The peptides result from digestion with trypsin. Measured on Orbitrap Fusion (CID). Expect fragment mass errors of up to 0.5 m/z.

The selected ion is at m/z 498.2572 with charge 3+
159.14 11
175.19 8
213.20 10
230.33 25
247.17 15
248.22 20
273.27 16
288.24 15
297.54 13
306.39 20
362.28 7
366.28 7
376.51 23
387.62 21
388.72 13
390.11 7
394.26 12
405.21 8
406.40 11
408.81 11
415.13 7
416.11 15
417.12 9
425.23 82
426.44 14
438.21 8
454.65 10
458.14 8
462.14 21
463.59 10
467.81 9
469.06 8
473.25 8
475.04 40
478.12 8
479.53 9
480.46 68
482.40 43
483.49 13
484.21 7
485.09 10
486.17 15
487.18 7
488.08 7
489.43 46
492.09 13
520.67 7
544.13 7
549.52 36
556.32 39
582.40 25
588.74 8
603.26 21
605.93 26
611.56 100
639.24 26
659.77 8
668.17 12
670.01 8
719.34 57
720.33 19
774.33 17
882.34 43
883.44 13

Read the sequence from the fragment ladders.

The precursor m/z of 498.2572 at charge 3+ translates to a neutral mass of 1491.750 Da.

The y series is read from the C-terminus and starts from water plus a proton (19.018):
y1 175.19: +156.17 = R
y2 288.24: +113.05 = L/I
y3 425.23: +136.99 = H
y5 774.33: +349.10 = maybe W + Y; order not shown
From the end of the y ladder to the whole peptide (MH+): 718.43 = a gap, not read here

b series | from N-terminus | start H+ (1.007):
b2 556.32: +555.31 = possibly Y + Y, after taking off the terminal +229.16
b3 719.34: +163.02 = Y
b4 882.34: +163.00 = Y

Joining the ladders at b 882.34 and y 425.23: 186.19 = W

Putting the steps together: {555.31}YYWHLR. This is not a full sequence. I and L are not distinguished.

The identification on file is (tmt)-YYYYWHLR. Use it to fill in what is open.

555.31 = (tmt)-YY (calculated 555.290)
The peptide's calculated mass is 1491.750 Da.

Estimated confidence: 99%
Labelled peaks: y3 425.23 | b3 719.34 | b4 882.34 | b2 556.32 | b6^2 603.26 | y5^2 387.62 | y4^2 306.39 | b3 M+1 720.33 | y5 774.33 | y2 288.24 | b4 M+1 883.44 | imm W 159.14 | y3^2 213.20 | b7^2 659.77 | y1 175.19